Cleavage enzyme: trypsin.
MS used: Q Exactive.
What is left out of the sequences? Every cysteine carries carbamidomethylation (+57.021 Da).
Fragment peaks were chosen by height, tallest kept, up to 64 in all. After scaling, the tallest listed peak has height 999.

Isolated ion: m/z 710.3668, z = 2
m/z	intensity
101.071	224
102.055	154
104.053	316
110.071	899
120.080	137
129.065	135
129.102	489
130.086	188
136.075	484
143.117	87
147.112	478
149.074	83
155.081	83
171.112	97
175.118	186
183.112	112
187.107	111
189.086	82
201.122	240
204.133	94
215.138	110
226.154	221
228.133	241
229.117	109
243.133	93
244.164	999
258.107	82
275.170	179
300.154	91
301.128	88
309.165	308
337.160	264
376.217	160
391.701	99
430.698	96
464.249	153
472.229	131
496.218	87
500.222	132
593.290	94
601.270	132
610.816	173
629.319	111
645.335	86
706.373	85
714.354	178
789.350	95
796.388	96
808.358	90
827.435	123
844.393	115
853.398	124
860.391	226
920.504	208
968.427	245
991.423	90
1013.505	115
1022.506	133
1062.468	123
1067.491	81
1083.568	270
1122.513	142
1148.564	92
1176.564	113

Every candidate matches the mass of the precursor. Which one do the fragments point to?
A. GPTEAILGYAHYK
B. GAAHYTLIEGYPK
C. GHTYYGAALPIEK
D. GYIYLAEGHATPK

Answer: B

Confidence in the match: 99%
Ions assigned: 101.071 -> a2, 102.055 -> Imm-E, 110.071 -> Imm-H, 129.065 -> b2, 129.102 -> y1-H2O, 130.086 -> y1-NH3, 136.075 -> Imm-Y, 147.112 -> y1, 215.138 -> TL internal, 226.154 -> y2-H2O, 243.133 -> IE internal, 244.164 -> y2, 300.154 -> IEG internal, 301.128 -> HY internal, 309.165 -> a4, 337.160 -> b4, 464.249 -> y4, 472.229 -> a5, 500.222 -> b5, 593.290 -> y5, 601.270 -> b6, 610.816 -> y10(2+), 706.373 -> y6, 714.354 -> b7, 827.435 -> b8, 920.504 -> y8, 1013.505 -> b10, 1083.568 -> y9, 1148.564 -> a11, 1176.564 -> b11
Probable second peptide in the scan: IMRGEADAM[Oxidation]AVDGGEAYTAGK (3+), giving 204.133 -> y2, 275.170 -> y3, 376.217 -> y4, 844.393 -> b8, 853.398 -> y9, 968.427 -> y10, 991.423 -> b9, 1062.468 -> b10, 1067.491 -> y11